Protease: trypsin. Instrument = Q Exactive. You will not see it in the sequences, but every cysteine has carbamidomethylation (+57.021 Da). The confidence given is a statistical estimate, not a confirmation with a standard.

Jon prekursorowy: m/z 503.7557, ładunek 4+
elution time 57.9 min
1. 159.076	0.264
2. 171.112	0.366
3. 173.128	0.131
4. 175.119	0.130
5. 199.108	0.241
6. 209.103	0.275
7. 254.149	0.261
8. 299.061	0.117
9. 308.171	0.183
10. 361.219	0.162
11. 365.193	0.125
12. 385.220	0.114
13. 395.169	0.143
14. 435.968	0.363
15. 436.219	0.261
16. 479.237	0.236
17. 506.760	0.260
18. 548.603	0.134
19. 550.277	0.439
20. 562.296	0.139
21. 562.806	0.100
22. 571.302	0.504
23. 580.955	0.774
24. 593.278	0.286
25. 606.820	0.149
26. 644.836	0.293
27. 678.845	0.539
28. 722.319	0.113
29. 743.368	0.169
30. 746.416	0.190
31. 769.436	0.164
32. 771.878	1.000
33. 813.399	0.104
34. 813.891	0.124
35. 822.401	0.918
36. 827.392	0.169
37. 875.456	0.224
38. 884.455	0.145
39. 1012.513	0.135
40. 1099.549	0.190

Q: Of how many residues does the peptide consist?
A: 19 residues.

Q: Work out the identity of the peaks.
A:
| m/z | ion |
|---|---|
| 175.119 | y1 |
| 361.219 | y3 |
| 746.416 | y6 |
| 875.456 | y7 |
| 1012.513 | y8 |
| 506.760 | y8^2 |
| 1099.549 | y9 |
| 550.277 | y9^2 |
| 606.820 | y10^2 |
| 678.845 | y12^2 |
| 743.368 | y13^2 |
| 771.878 | y14^2 |
| 822.401 | y15^2 |
| 548.603 | y15^3 |
| 580.955 | y16^3 |
| 435.968 | y16^4 |
| 159.076 | b2 |
| 365.193 | y6-17^2 |
| 813.399 | y15-18^2 |
| 813.891 | y15-17^2 |
| 254.149 | b3-18 |
| 171.112 | int. PT-28 |
| 199.108 | int. PT |
| 436.219 | y16^4 M+1 |

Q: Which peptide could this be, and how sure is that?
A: ASLPTGEGSISHEEQKSVR
Posterior probability: 99%
Competing matches: nothing close
Probable co-eluting peptide: HAVGNNEFGTVDHERLSK, 4+, precursor 503.25. Ions: b2 209.103, b3 308.171, b5 479.237, b6 593.278, b7 722.319, y6 769.436, y7 884.455